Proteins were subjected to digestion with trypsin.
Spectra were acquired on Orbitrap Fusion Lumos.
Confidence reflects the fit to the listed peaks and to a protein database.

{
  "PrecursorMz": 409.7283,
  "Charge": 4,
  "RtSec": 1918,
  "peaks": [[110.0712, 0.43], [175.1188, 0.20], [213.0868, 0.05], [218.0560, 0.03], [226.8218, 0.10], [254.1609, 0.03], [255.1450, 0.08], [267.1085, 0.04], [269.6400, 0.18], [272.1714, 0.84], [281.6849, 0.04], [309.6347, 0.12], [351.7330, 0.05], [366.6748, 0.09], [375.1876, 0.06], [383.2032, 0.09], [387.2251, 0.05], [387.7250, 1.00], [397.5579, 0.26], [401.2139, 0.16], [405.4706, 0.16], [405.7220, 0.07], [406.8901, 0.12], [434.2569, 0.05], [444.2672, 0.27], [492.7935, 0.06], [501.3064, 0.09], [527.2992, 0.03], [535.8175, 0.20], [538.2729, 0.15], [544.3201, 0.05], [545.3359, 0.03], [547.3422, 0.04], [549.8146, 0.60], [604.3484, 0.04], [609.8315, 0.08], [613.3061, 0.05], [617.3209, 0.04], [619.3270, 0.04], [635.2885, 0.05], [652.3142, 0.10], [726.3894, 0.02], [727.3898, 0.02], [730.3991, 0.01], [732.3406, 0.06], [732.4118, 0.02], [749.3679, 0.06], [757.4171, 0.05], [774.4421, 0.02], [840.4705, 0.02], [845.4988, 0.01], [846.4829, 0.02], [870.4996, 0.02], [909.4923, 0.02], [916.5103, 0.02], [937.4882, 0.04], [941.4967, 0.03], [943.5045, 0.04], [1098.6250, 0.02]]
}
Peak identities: 175.1188 (y1); 272.1714 (y2); 401.2139 (y3); 538.2729 (y4); 269.6400 (y4^2+); 652.3142 (y5); 749.3679 (y6); 375.1876 (y6^2+); 281.6849 (b2^2+); 774.4421 (b4); 387.7250 (b4^2+); 444.2672 (b5^2+); 492.7935 (b6^2+); 1098.6250 (b7); 549.8146 (b7^2+); 254.1609 (y2-H2O); 255.1450 (y2-NH3); 383.2032 (y3-H2O); 635.2885 (y5-NH3); 732.3406 (y6-NH3); 366.6748 (y6-NH3^2+); 545.3359 (b2-NH3); 757.4171 (b4-NH3); 870.4996 (b5-NH3); 609.8315 (b8-NH3^2+); 405.4706 (p-NH3^4+); 213.0868 (internal PD); 267.1085 (internal HE); 110.0712 (Imm-H); 405.7220 (p-NH3^4+ isotope)
Assignment: [+304.2071]-TRPDLPNHEPR
Confidence in the match: firm, 99%
Formula: C64[13C]7H115N21[15N]2O21; Precursor error: +1.7 ppm; Matched intensity: 76%; Cleavages seen: 8 of 10; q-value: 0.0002; Neutral mass: 1634.884 Da; Residues whose order the peaks leave open: T1-R2, P3-D4